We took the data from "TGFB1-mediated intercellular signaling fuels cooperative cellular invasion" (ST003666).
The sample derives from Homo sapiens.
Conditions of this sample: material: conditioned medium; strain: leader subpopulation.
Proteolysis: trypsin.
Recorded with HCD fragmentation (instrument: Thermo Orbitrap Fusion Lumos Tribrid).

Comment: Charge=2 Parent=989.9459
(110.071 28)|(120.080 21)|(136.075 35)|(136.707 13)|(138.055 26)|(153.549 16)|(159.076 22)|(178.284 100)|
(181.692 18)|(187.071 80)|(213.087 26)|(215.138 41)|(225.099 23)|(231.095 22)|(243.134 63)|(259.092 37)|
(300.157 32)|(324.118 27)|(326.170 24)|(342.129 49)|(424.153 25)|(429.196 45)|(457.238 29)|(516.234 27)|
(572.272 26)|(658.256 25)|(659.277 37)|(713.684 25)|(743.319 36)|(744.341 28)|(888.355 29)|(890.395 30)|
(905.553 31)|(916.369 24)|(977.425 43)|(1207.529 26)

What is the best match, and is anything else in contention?
GEIEETITESFGNDHSTL
Estimated confidence: near certain
Alternatives: -

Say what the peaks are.
mz,ion
110.07,immonium H
120.08,immonium F
159.08,a2
187.07,b2
213.09,internal ET-H2O
215.14,y2-H2O
225.10,internal HS
231.10,internal ET
243.13,internal EI
259.09,internal EE
300.16,b3
424.15,internal GNDH
429.20,b4
457.24,y4
572.27,y5
659.28,b6
743.32,y7
890.40,y8
977.43,y9
1207.53,y11

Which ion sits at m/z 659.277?
The peak at m/z 659.277 is the ion b6, which here means the first 6 residues (GEIEET), charge 1+.

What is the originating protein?
Dickkopf-related protein 1 (DKK1, O94907), residues 148 to 165.

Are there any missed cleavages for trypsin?
No missed sites.

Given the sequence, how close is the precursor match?
The theoretical m/z is 989.9474, which gives an error of -1.6 ppm.